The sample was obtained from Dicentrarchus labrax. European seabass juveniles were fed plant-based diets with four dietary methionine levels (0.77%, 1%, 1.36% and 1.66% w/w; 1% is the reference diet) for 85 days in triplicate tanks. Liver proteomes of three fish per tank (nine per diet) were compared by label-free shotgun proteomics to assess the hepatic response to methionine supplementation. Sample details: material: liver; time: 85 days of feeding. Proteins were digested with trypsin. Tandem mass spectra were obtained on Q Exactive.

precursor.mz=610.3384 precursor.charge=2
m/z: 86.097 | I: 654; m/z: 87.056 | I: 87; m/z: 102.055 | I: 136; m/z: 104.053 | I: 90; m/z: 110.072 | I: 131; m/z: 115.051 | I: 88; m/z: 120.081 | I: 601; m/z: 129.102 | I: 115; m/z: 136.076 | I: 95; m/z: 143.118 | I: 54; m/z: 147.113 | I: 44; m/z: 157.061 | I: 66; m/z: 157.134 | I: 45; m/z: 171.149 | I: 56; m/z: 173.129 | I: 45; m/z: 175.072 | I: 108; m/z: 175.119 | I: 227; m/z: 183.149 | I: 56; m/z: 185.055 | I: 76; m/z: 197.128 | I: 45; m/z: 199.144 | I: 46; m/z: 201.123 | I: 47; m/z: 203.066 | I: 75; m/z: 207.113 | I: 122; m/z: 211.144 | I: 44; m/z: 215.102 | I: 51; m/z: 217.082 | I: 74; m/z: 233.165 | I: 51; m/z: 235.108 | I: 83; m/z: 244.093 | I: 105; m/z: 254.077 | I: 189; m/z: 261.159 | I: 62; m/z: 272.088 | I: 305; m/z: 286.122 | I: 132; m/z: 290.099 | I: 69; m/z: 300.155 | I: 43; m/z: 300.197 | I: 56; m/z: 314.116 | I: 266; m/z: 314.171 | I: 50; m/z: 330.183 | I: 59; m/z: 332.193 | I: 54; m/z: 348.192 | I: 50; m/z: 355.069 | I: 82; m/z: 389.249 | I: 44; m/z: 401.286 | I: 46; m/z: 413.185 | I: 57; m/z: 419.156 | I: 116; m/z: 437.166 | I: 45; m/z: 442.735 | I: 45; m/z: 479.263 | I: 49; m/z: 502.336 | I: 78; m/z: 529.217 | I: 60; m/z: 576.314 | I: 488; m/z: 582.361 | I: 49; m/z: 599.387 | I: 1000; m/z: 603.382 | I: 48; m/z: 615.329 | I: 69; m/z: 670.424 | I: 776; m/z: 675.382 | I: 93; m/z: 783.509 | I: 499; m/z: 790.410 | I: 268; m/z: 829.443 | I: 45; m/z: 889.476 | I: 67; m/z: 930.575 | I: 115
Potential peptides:
- DSSFLAPILTR, probability 0.99
Chemical formula: C55H90N14O17
Calculated mass: 1218.6608 Da
Backbone bonds with an ion: 8 of 10
Observed mass: 1218.662 Da
Residues whose order the peaks leave open: D1-S2, L9-T10
Fragment matches: 599.387 is y5, 670.424 is y6, 86.097 is immonium L/I, 120.081 is immonium F, 783.509 is y7, 272.088 is b3-H2O, 175.119 is y1, 207.113 is internal SF-CO, 419.156 is b4-H2O, 930.575 is y8, 175.072 is a2, 235.108 is internal SF, 502.336 is y4, 185.055 is b2-H2O, 203.066 is b2, 290.099 is b3, 261.159 is internal FL, 330.183 is internal SFL-H2O, 300.197 is y5++, 183.149 is internal PI-CO, 233.165 is internal FL-CO, 348.192 is internal SFL, 582.361 is y5-NH3, 437.166 is b4, 211.144 is internal PI, 389.249 is y3